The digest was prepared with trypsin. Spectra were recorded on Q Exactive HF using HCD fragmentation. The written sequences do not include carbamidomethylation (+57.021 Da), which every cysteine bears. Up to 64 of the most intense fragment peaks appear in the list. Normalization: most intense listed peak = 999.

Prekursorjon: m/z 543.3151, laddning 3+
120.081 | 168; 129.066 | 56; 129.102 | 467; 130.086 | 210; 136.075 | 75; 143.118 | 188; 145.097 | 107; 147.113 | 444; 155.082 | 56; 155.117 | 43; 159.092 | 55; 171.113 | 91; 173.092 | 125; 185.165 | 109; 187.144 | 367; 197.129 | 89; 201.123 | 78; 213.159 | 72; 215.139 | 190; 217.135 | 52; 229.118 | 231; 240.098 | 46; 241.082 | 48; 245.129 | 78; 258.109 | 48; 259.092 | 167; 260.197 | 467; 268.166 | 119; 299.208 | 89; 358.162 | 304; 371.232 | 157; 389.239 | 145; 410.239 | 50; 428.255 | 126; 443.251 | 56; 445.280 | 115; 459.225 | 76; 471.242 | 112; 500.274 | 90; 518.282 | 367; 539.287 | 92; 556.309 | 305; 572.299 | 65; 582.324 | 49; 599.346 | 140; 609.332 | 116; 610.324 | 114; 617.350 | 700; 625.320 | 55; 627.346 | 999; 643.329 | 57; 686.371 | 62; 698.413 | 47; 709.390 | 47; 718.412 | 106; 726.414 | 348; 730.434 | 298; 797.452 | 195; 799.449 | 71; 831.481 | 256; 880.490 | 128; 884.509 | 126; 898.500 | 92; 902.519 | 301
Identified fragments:
* 129.102 = y1-H2O+
* 130.086 = y1-NH3+
* 143.118 = internal GI-CO
* 145.097 = internal AT-CO
* 147.113 = y1+
* 155.082 = internal AT-H2O
* 171.113 = internal GI
* 173.092 = internal AT
* 185.165 = internal LV-CO
* 187.144 = internal TL-CO
* 197.129 = internal TL-H2O
* 201.123 = internal VE-CO
* 213.159 = internal LV
* 215.139 = internal TL
* 229.118 = internal VE
* 240.098 = internal EQ-H2O
* 241.082 = internal EE-H2O
* 258.109 = internal EQ
* 259.092 = internal EE
* 260.197 = y2+
* 299.208 = b3+
* 358.162 = internal VEE
* 371.232 = y3-H2O+
* 389.239 = y3+
* 410.239 = b4-H2O+
* 443.251 = y8-NH3++
* 471.242 = internal LVEE
* 500.274 = y4-H2O+
* 518.282 = y4+
* 539.287 = b5-NH3+
* 556.309 = b5+
* 599.346 = y5-H2O+
* 609.332 = b6-H2O+
* 610.324 = b6-NH3+
* 617.350 = y5+
* 627.346 = b6+
* 709.390 = b7-NH3+
* 726.414 = b7+
* 730.434 = y6+
* 797.452 = b8+
* 831.481 = y7+
* 880.490 = b9-H2O+
* 884.509 = y8-H2O+
* 898.500 = b9+
* 902.519 = y8+
Proposed peptide: KGIEQAVATLVEEIK (prob. 99%)
Formula: C72H126N18O24
Monoisotopic mass: 1626.9192 Da
Precursor error: +2.6 ppm
Matched intensity: 86%
Cleavages seen: 11 of 14
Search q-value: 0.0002